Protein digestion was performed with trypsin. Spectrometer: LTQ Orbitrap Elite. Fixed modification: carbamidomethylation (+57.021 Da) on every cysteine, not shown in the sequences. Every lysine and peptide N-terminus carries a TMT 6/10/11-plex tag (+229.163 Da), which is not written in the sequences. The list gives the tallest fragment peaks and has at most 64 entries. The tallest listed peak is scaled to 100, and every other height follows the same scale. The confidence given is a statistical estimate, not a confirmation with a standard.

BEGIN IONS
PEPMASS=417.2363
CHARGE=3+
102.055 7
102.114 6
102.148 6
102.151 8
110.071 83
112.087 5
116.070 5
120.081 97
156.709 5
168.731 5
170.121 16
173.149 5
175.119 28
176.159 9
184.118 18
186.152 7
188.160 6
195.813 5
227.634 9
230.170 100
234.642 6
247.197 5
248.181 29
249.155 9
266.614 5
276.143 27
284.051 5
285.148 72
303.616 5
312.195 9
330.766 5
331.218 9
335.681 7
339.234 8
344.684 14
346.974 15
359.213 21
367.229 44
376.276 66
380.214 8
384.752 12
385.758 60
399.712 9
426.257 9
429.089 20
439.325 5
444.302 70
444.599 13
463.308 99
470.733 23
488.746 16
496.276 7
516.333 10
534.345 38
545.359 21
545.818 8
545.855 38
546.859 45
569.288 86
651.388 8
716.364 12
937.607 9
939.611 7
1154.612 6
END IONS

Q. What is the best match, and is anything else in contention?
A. HSDFASK, 0.99

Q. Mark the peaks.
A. imm(H) at 110.07, imm(F) at 120.08, b1++ at 184.12, b2++ at 227.63, whole tag at 230.17, b3-H2O++ at 276.14, b3++ at 285.15, a1+ at 339.23, b1+ at 367.23, y1+ at 376.28, y2+ at 463.31, y3-H2O+ at 516.33, y3+ at 534.35, b3+ at 569.29, b4+ at 716.36

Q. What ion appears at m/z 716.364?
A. You are looking at b4+ at m/z 716.364, which corresponds to the first 4 residues (HSDF), charge 1+.

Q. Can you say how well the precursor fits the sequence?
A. The error is +0.2 ppm, given a calculated m/z of 417.2362.

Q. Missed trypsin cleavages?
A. None were missed.

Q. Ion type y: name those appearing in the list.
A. y1, y2 and y3.